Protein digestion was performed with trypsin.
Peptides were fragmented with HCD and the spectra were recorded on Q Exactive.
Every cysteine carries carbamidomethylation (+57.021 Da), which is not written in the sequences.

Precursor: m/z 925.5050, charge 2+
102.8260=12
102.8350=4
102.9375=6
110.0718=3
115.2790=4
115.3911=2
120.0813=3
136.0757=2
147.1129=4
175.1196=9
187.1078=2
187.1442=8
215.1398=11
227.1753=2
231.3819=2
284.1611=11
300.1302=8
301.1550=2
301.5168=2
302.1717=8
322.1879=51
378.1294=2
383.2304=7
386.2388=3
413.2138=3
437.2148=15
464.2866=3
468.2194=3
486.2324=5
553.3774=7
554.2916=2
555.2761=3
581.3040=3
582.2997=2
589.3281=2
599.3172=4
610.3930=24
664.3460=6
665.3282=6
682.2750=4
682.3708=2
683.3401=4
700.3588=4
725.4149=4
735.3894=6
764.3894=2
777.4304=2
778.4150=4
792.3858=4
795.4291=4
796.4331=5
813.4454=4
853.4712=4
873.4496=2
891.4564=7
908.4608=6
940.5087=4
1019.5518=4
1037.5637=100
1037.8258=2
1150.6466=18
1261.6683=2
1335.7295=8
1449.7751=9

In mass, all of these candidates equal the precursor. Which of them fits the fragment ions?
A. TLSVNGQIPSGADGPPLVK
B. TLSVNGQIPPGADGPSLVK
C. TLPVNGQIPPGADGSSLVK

Candidate A, TLSVNGQIPSGADGPPLVK.

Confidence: confident
Annotated peaks: 147.1129 -> y1, 187.1078 -> internal-SV, 187.1442 -> a2, 215.1398 -> b2, 284.1611 -> b3-H2O, 300.1302 -> internal-NGQ, 302.1717 -> b3, 383.2304 -> b4-H2O, 413.2138 -> internal-NGQI, 553.3774 -> y5, 554.2916 -> b6-H2O, 555.2761 -> b6-NH3, 610.3930 -> y6, 683.3401 -> b7-NH3, 700.3588 -> b7, 725.4149 -> y7, 795.4291 -> b8-H2O, 796.4331 -> b8-NH3, 813.4454 -> b8, 853.4712 -> y9, 940.5087 -> y10, 1019.5518 -> y11-H2O, 1037.5637 -> y11, 1150.6466 -> y12, 1261.6683 -> y13-NH3, 1335.7295 -> y14, 1449.7751 -> y15